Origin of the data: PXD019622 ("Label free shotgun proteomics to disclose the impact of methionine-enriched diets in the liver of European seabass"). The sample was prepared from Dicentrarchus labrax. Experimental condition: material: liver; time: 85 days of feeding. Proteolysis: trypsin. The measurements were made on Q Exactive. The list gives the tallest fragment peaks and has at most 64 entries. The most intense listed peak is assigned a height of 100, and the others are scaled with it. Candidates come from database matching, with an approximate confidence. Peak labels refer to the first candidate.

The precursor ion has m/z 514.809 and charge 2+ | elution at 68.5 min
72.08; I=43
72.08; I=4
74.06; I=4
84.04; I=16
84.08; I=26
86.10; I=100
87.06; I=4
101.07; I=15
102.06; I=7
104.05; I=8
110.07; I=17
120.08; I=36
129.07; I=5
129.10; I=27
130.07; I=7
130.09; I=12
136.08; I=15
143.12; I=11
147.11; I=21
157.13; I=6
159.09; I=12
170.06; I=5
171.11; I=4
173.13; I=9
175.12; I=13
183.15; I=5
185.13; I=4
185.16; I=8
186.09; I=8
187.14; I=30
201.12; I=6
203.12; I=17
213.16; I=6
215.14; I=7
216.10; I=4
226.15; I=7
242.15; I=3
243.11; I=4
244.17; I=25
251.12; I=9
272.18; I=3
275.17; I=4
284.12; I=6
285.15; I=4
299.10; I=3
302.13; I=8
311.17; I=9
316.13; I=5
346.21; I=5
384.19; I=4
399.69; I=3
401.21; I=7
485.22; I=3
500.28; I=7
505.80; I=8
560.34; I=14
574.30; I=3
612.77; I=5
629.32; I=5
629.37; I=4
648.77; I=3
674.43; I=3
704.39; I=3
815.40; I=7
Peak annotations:
mz,ion
74.06,imm(T)
84.04,imm(Q-NH3)
84.08,imm(K-NH3)
86.10,imm(L/I)
101.07,a1
129.10,y1-H2O
130.09,y1-NH3
147.11,y1
186.09,b2
201.12,y2-NH3
242.15,LAG internal
243.11,b3
275.17,y3
346.21,y4
505.80,precursor-H2O²⁺
560.34,y6
Ranking:
1) QGGLLTLAGAK: 0.99
Modified residues: none
Molecular formula: C45H81N13O14
Theoretical neutral mass: 1027.6026 Da
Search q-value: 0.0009
Measured neutral mass: 1027.603 Da
Order not fixed by the main ion series: Q1-G2, T6-L7, G9-A10